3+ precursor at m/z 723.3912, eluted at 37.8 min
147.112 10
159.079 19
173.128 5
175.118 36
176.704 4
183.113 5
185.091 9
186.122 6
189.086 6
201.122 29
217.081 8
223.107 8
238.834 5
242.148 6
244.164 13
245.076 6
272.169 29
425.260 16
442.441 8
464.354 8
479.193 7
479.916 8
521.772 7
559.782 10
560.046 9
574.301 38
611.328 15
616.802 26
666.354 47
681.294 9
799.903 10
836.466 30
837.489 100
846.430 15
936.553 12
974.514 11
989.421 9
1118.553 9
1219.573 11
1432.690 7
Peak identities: [(175.118, "y1 +R"), (425.260, "y3 +HI"), (611.328, "y5 +AD"), (837.489, "y7 +II"), (936.553, "y8 +V"), (201.122, "b2 +LS"), (574.301, "b5 +HVH"), (1118.553, "b10"), (559.782, "b10++"), (616.802, "b11++ +N"), (183.113, "b2-H2O"), (173.128, "a2"), (189.086, "int. SE-CO"), (217.081, "int. SE")]
Peptide matches: {"LSHVHISESQNVIIADHIR": "high, 90%"}
Mods: none | Chemical formula: C94H154N30O29 | Mass error: +0.9 ppm | Intensity explained: 50% | Cleavages seen: 8 of 18 | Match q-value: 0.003 | Measured neutral mass: 2167.152 Da

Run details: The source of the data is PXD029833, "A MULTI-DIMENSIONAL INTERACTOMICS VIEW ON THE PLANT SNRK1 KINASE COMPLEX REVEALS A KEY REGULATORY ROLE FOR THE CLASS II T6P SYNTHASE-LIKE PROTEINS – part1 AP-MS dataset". Taxonomy: Arabidopsis thaliana. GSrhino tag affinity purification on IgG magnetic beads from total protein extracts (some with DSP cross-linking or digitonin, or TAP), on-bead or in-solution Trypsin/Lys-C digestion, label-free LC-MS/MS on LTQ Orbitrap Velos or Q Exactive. Proteolysis was carried out with trypsin.